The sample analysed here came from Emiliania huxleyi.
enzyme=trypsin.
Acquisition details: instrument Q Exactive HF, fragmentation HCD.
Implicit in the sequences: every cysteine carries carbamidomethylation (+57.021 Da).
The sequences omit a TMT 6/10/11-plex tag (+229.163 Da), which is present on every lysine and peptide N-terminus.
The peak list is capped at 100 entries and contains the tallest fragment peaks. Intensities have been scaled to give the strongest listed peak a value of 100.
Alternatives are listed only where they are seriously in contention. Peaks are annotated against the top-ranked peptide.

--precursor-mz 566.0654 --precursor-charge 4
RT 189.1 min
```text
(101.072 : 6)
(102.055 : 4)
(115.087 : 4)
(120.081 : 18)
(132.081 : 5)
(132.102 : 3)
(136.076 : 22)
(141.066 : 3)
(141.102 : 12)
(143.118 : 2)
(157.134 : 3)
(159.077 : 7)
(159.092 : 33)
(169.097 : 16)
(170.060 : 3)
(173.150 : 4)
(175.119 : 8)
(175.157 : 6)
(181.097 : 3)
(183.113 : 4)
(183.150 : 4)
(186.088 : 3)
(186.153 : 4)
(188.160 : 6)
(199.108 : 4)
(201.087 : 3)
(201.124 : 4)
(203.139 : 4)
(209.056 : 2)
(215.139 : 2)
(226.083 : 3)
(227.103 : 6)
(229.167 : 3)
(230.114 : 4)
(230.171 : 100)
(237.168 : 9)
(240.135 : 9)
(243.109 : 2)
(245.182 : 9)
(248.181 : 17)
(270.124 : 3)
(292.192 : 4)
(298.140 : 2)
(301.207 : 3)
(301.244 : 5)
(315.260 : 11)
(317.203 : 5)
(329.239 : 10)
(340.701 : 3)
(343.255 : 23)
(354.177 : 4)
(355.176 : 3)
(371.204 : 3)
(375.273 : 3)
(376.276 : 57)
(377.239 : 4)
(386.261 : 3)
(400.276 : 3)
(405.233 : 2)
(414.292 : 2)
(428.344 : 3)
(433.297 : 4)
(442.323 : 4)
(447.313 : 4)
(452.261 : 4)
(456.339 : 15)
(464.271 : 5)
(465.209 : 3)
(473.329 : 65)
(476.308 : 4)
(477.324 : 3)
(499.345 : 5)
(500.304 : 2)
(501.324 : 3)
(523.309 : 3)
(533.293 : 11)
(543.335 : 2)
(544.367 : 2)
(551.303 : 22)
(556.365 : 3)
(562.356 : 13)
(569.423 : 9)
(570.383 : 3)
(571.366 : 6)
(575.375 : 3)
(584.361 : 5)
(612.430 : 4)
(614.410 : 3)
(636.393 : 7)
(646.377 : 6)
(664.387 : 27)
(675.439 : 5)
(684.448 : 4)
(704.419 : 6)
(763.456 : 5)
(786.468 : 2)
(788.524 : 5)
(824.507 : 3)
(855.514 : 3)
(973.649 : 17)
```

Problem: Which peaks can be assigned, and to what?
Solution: 376.276 [y1+ +K], 473.329 [y2+ +P], 237.168 [y2++], 786.468 [y5+ +ANQ], 377.239 [b1+ +F], 464.271 [b2+ +S], 551.303 [b3+ +S], 664.387 [b4+ +L], 763.456 [b5+ +V], 584.361 [y3-NH3+], 533.293 [b3-H2O+], 646.377 [b4-H2O+], 523.309 [a3+], 636.393 [a4+], 230.114 [TGA internal], 240.135 [PAA internal], 354.177 [PAAN internal], 355.176 [WPA internal], 101.072 [immonium Q], 102.055 [immonium E], 120.081 [immonium F], 159.092 [immonium W], 230.171 [intact tag]

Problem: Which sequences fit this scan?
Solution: FSSLVTGAEWPAANQPK
Assignment confidence: 0.99
Other possibilities: -

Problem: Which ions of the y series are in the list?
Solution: y1, y2 and y5.

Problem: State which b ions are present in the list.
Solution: b1, b2, b3, b4 and b5.